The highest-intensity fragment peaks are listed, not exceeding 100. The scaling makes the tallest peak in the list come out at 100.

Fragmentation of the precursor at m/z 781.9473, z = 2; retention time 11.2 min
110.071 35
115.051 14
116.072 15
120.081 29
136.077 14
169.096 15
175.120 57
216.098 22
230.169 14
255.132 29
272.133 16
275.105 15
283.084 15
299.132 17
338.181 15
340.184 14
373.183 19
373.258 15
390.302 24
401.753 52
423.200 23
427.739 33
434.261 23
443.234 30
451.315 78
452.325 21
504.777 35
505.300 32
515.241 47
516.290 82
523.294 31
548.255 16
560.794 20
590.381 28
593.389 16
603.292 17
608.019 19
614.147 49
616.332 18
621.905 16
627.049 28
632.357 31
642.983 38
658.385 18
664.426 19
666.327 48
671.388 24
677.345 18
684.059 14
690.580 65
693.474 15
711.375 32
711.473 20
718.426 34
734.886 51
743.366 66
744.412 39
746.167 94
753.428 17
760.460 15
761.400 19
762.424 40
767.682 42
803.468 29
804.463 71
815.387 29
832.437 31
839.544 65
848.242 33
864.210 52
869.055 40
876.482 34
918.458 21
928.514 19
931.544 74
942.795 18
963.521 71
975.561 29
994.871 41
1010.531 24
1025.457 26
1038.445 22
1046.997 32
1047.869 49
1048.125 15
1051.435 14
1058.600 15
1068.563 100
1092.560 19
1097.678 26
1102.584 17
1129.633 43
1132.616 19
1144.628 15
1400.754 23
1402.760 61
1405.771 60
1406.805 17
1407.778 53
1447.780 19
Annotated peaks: y1 +R 175.120; y6 632.357; y7 +E 761.400; y8 +A 832.437; y10 +LL 1058.600; y11 +A 1129.633; b1 +(+304.21)-E 434.261; b2 +A 505.300; b6 931.544; a3 590.381
Proposed peptide: (+304.21)-EALLAEMGVAVR [90%]
PTMs: a TMTpro tag on the N-terminus
Elemental formula: C62[13C]7H120N16[15N]2O20S
Calculated mass: 1561.8823 Da
Precursor mass error: -1.4 ppm
Matched intensity: 11%
Backbone bonds with an ion: 6 of 11
Source protein: Kinesin-like protein KIF1C (KIF1C, O43896)
Protein positions: 473-484
Precursor neutral mass: 1561.880 Da

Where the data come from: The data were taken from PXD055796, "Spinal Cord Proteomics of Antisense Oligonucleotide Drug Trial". In terms of species, the sample is from Homo sapiens. Experimental condition: run type: fraction series; material: spinal cord tissue; extract: high-pH reversed-phase peptide fraction; fraction: 87. Digestion: trypsin. Spectra were acquired by HCD fragmentation; the instrument was Orbitrap Astral.